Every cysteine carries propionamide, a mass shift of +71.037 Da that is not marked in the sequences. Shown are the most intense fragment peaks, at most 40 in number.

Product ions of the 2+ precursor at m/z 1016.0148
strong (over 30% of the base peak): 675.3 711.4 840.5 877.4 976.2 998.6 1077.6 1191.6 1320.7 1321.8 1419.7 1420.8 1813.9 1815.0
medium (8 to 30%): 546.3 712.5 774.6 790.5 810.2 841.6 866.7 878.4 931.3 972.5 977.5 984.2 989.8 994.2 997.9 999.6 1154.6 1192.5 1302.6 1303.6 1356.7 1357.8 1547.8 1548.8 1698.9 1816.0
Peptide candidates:
#1 GIEIAKVENTVSDENVDAK (0.99)
Share of listed intensity explained: 78%; Bond coverage: 14 of 18; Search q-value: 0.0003; Observed mass: 2030.015 Da; Order taken from the database: G1-I2, T10-V11, N15-V16, A18-K19
Ion assignments: y5 = 546.3, y6 = 675.3, b7 = 711.4, b7 M+1 = 712.5, y14++ = 774.6, y7 = 790.5, y15++ = 810.2, b8 = 840.5, b8 M+1 = 841.6, y16++ = 866.7, y8 = 877.4, y8 M+1 = 878.4, y17++ = 931.3, y10 = 1077.6, b11 = 1154.6, y11 = 1191.6, y11 M+1 = 1192.5, y12-H2O = 1302.6, y12-NH3 = 1303.6, y12 = 1320.7, y12 M+1 = 1321.8, b13 = 1356.7, b13 M+1 = 1357.8, y13 = 1419.7, y13 M+1 = 1420.8, y14 = 1547.8, y14 M+1 = 1548.8, b16 = 1698.9, b17 = 1813.9, b17 M+1 = 1815.0

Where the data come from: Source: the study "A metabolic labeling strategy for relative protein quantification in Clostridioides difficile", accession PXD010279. Organism of origin: Clostridioides difficile 630. The sample: strain: 630Δerm; material: cells; extract: cytosolic protein fraction; medium: brain heart infusion (BHI) complex medium; time: late exponential phase; internal standard: 15N-labelled cells grown on 15N-CDCM. For digestion, trypsin was used. Note that the data were acquired on LTQ Orbitrap Velos with CID fragmentation. The fragment scans are low resolution (about ±0.5 m/z).